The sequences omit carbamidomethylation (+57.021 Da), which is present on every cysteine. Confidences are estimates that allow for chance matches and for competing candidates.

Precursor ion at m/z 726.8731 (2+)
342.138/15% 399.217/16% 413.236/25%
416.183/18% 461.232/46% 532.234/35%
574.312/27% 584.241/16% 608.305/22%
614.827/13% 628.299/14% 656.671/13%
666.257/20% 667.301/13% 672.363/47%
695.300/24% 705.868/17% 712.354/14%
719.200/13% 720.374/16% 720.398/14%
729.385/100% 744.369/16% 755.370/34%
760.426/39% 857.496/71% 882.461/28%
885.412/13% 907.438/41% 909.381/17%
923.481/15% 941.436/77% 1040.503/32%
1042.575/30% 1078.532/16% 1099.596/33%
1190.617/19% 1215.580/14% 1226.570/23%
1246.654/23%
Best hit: LLDAVGEFGTFQR (confidence 0.85)
Modified residues: none
Error: -6.4 ppm
Intensity explained: 20%
Bond coverage: 5 of 12
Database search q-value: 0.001
Observed mass: 1451.732 Da
Cleavage: one end was not made by the enzyme
Annotated peaks: 608.305 = y5; 755.370 = y6; 941.436 = y8; 1040.503 = y9; 1226.570 = y11; 413.236 = b4

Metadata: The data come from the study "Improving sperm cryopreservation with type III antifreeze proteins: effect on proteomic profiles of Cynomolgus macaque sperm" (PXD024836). Conditions of this sample: organism: Macaca fascicularis; material: sperm. Enzymatic digestion was performed using trypsin. Mass spectrometer: timsTOF Pro.